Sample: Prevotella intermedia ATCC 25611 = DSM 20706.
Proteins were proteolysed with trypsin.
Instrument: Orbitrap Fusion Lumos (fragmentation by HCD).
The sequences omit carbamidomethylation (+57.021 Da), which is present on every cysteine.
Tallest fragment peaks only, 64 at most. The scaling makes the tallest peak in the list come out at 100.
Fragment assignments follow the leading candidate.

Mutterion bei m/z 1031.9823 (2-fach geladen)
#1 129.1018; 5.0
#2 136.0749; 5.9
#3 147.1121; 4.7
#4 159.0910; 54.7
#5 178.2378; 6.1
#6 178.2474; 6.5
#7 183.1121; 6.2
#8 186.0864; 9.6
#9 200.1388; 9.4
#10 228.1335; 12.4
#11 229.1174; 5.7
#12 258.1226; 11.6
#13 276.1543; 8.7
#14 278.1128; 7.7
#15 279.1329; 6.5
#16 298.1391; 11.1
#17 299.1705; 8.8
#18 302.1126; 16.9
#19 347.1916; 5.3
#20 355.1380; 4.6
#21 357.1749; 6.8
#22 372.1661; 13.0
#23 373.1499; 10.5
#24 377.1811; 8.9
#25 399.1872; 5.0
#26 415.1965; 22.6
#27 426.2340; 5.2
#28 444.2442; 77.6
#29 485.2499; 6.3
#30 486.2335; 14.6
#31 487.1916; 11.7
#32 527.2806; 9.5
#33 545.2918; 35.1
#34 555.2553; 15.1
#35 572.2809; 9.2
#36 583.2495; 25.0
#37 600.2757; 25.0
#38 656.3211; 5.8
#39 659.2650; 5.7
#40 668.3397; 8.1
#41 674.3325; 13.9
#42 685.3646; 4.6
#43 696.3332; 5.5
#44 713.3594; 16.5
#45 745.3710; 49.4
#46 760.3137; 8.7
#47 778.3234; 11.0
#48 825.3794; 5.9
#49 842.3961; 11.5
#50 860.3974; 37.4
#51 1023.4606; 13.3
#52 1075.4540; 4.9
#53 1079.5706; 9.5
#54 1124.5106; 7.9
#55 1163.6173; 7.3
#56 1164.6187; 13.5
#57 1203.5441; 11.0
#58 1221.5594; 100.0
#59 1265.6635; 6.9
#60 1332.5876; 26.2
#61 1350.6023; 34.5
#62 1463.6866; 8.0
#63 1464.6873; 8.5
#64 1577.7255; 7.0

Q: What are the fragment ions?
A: 147.1121 [y1 +K] | 276.1543 [y2 +E] | 347.1916 [y3 +A] | 444.2442 [y4 +P] | 545.2918 [y5 +T] | 674.3325 [y6 +E] | 745.3710 [y7 +A] | 860.3974 [y8 +N[Deamidated]] | 1023.4606 [y9 +Y] | 1124.5106 [y10 +T] | 1221.5594 [y11 +P] | 1350.6023 [y12 +E] | 1463.6866 [y13 +I] | 1577.7255 [y14 +N] | 229.1174 [b2 +ID] | 415.1965 [b3 +W] | 486.2335 [b4 +A] | 600.2757 [b5 +N] | 713.3594 [b6 +I] | 842.3961 [b7 +E] | 129.1018 [y1-H2O] | 426.2340 [y4-H2O] | 527.2806 [y5-H2O] | 656.3211 [y6-H2O] | 1332.5876 [y12-H2O] | 583.2495 [b5-NH3] | 696.3332 [b6-NH3] | 825.3794 [b7-NH3] | 572.2809 [a5] | 685.3646 [a6] | 186.0864 [int. AN] | 200.1388 [int. NI-CO] | 228.1335 [int. NI] | 258.1226 [int. WA] | 298.1391 [int. PAE] | 299.1705 [int. ANI] | 302.1126 [int. DW] | 357.1749 [int. NIE] | 372.1661 [int. WAN] | 373.1499 [int. DWA] | 399.1872 [int. AETP] | 485.2499 [int. WANI] | 487.1916 [int. DWAN] | 136.0749 [immonium Y] | 159.0910 [immonium W] | 1464.6873 [y13 13C]

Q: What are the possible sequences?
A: IDWANIEPTYN[Deamidated]AETPAEK (confident)

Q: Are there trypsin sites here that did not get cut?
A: No missed cleavages.

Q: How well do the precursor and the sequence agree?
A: The calculated m/z is 1031.9838, so the error is -1.5 ppm.

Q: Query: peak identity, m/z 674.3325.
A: It is y6 at m/z 674.3325: the last 6 residues (ETPAEK), charge 1+.